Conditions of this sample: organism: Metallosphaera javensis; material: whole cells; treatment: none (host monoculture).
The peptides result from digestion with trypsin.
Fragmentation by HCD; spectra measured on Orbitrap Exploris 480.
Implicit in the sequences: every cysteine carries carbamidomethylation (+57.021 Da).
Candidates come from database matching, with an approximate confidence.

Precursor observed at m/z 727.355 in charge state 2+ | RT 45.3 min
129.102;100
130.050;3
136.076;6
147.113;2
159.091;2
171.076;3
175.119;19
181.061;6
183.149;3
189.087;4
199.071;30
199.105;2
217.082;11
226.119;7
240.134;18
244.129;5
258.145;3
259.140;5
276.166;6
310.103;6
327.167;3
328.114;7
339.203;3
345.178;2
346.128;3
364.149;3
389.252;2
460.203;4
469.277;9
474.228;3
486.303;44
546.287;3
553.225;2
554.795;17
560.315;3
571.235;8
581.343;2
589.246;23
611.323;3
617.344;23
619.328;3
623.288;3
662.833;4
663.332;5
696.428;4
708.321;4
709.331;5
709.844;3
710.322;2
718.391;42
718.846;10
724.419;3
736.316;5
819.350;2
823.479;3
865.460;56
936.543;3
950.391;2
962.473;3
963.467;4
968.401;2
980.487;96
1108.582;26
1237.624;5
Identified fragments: 175.12 y(1) | 276.17 y(2) | 389.25 y(3) | 486.30 y(4) | 617.34 y(5) | 718.39 y(6) | 865.46 y(7) | 980.49 y(8) | 1108.58 y(9) | 554.80 y(9)^2 | 1237.62 y(10) | 662.83 y(11)^2 | 130.05 b(1) | 217.08 b(2) | 346.13 b(3) | 589.25 b(5) | 736.32 b(6) | 968.40 b(8) | 259.14 y(2)-NH3 | 469.28 y(4)-NH3 | 962.47 y(8)-H2O | 963.47 y(8)-NH3 | 546.29 y(9)-NH3^2 | 199.07 b(2)-H2O | 328.11 b(3)-H2O | 571.24 b(5)-H2O | 819.35 b(7)-H2O | 950.39 b(8)-H2O | 189.09 a(2) | 708.32 a(6) | 718.85 precursor-NH3^2 | 240.13 int. EK-H2O | 244.13 int. KD | 258.15 int. EK | 327.17 int. SEK-H2O | 345.18 int. SEK | 364.15 int. DFT | 460.20 int. SEKD | 663.33 y(11)^2 13C
Putative IDs:
1. (ac)-SSEKDFTMPITR, high
PTMs: acetylation on the N-terminus | Calculated monoisotopic mass: 1452.6919 Da | Cleavages seen: 11 of 11 | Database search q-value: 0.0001 | Neutral mass: 1452.695 Da | Order taken from the database: none